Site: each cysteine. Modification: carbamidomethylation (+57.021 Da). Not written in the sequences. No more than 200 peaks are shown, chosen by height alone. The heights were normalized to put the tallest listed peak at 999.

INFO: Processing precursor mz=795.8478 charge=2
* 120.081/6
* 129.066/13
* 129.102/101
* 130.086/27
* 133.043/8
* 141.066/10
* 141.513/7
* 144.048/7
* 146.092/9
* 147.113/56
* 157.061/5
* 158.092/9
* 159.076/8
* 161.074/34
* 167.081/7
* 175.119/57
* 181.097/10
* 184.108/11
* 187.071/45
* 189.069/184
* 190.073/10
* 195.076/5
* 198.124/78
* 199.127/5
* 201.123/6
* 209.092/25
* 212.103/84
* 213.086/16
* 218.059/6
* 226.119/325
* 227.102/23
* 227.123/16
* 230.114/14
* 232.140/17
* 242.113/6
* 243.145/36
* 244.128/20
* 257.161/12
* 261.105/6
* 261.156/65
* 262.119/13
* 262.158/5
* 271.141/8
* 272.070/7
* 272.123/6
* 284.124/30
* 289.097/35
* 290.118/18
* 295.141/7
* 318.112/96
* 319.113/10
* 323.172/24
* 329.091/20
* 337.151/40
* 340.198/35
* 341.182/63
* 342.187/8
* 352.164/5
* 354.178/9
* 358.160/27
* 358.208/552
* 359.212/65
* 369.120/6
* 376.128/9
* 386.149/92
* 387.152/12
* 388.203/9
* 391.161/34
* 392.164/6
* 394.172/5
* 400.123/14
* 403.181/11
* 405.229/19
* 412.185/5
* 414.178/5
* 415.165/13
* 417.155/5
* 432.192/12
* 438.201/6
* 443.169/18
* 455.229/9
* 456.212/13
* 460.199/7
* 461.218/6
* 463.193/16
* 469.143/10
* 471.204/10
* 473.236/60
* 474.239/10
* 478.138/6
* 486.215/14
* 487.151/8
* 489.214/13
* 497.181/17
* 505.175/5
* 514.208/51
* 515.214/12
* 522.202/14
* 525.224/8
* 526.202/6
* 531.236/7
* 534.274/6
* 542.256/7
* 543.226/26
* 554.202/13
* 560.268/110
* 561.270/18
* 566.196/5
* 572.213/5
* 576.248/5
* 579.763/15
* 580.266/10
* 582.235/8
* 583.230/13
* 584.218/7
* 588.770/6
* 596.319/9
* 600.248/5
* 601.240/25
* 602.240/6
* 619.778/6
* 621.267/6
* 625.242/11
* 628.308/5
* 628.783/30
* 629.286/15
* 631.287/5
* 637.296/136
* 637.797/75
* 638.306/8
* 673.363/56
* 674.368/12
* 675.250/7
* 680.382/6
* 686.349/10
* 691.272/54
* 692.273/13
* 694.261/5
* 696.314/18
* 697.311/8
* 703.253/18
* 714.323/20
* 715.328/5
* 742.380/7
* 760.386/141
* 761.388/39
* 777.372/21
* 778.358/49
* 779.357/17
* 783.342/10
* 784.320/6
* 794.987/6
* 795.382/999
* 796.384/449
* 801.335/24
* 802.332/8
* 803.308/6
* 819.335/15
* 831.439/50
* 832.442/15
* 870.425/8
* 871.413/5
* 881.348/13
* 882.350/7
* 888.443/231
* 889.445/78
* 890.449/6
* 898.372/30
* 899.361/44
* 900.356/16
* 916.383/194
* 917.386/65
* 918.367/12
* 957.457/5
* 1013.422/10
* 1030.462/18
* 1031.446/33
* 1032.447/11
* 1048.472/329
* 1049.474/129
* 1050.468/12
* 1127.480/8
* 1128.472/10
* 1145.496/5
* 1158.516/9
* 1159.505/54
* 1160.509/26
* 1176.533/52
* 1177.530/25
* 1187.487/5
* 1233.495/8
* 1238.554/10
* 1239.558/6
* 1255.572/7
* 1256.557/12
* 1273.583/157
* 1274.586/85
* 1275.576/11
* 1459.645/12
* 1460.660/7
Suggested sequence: MGEPQCGASLSDPNK, 99%
Mods: only the fixed ones | Chemical formula: C63H103N19O25S2 | Calculated mass: 1589.6814 Da | Explained intensity: 59% | Bonds covered: 12 of 14 | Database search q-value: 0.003 | Source protein: CUB and zona pellucida like domains 1 (CUZD1, A0A8V0X6T3) | Taxon: Gallus gallus | Observed mass: 1589.681 Da | Peptide ends: one end was not made by the enzyme | Order taken from the database: G7-A8, S9-L10
Fragment assignments:
358.208 → y3
1048.472 → y10
226.119 → PQ internal
888.443 → y9
189.069 → b2
1273.583 → y12
760.386 → y7
637.296 → y12++
1049.474 → y10 isotope
560.268 → y5
129.102 → y1-H2O
318.112 → b3
386.149 → PQC internal
1274.586 → y12 isotope
212.103 → PN internal
889.445 → y9 isotope
198.124 → PQ-CO internal
637.797 → y12++ isotope
359.212 → y3 isotope
261.156 → y2
341.182 → y3-NH3
473.236 → y4
147.113 → y1
1159.505 → y11-NH3
1176.533 → y11
514.208 → PQCGA internal
187.071 → GE internal
761.388 → y7 isotope
243.145 → y2-H2O
289.097 → QC internal
340.198 → y3-H2O
161.074 → a2
284.124 → GEP internal
628.783 → y12-NH3++
130.086 → y1-NH3
543.226 → b5
1160.509 → y11-NH3 isotope
601.240 → PQCGAS internal
209.092 → EP-H2O internal
1177.530 → y11 isotope
227.102 → EP internal
244.128 → y2-NH3
561.270 → y5 isotope
443.169 → PQCG internal
703.253 → b6
290.118 → a3
1030.462 → y10-H2O
227.123 → PQ internal isotope
213.086 → DP internal
629.286 → y12-NH3++ isotope
579.763 → y11-H2O++
129.066 → GA internal
456.212 → y4-NH3
415.165 → b4
1256.557 → y12-NH3
515.214 → PQCGA internal isotope
1459.645 → y14
387.152 → PQC internal isotope
403.181 → SLSD internal
184.108 → PN-CO internal
141.066 → AS-H2O internal
474.239 → y4 isotope
580.266 → y11-H2O++ isotope
190.073 → b2 isotope
1013.422 → b10-H2O
319.113 → b3 isotope
376.128 → CGAS internal
455.229 → y4-H2O
1158.516 → y11-H2O
159.076 → AS internal
342.187 → y3-NH3 isotope
133.043 → immonium C(cam)
870.425 → y9-H2O
1233.495 → b12
1255.572 → y12-H2O
542.256 → y5-H2O
742.380 → y7-H2O
1460.660 → y14 isotope
588.770 → y11++
526.202 → b5-NH3
890.449 → y9 2nd isotope
218.059 → CG internal
602.240 → PQCGAS internal isotope
201.123 → SL internal
871.413 → y9-NH3
262.158 → y2 isotope
417.155 → QCGA internal
199.127 → PQ-CO internal isotope
412.185 → GEPQ internal

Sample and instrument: Protease for the digest: trypsin. Instrument = Q Exactive HF; fragmentation = HCD.